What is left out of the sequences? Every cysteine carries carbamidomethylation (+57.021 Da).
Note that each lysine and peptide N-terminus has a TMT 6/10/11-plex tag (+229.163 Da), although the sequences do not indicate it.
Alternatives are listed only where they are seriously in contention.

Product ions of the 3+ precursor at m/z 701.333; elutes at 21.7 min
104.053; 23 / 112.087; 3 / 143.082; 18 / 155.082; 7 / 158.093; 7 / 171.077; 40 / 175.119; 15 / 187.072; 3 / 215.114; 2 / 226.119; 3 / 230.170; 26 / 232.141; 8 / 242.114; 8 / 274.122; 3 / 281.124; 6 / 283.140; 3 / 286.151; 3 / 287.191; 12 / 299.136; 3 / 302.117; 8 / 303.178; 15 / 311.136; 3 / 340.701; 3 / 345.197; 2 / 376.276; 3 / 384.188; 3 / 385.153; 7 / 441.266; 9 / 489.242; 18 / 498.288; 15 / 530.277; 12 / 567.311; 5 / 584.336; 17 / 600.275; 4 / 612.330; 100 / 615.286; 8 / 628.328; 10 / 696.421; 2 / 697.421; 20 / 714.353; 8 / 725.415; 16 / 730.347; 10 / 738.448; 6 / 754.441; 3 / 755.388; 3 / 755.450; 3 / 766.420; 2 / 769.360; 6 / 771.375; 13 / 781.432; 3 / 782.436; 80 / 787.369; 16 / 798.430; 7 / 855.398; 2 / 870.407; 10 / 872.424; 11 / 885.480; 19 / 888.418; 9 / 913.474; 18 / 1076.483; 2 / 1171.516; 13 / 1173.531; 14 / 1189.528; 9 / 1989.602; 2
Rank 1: GPGGNIGMP[Oxidation]GM[Oxidation]TGPQGEAGR
Confidence: moderate
Alternative assignments: GPGGNIGM[Oxidation]PGM[Oxidation]TGPQGEAGR, very weak; GPGGNIGMPGM[Oxidation]TGP[Oxidation]QGEAGR, very weak
The fragments leave the site open.
Protein's organism: Danio rerio
Fragment ions, assuming the first:
imm. M	104.053
imm. R-NH3	112.087
internal-P[Oxidation]G-CO	143.082
internal-PG	155.082
y1-NH3+	158.093
internal-P[Oxidation]G	171.077
y1+	175.119
internal-GE	187.072
y2-NH3+	215.114
internal-PQ	226.119
whole tag	230.170
y2+	232.141
internal-GPQ	283.140
y3-NH3+	286.151
b1+	287.191
internal-GMP[Oxidation]	302.117
y3+	303.178
internal-TGPQ	384.188
b3+	441.266
y5+	489.242
b4+	498.288
a5+	584.336
y6-NH3+	600.275
b5+	612.330
a6+	697.421
y7+	714.353
b6+	725.415
a7+	754.441
y8+	771.375
b7+	782.436
y9-NH3+	855.398
y9+	872.424
a8+	885.480
b8+	913.474
y11+	1076.483
y12-H2O+	1171.516
y12+	1189.528

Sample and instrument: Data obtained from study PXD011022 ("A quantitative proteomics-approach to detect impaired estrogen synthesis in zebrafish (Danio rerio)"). In terms of species, the sample is from Danio rerio. Conditions of this sample: material: testis; time: 21 days exposure. Digest: trypsin. Instrument: Q Exactive.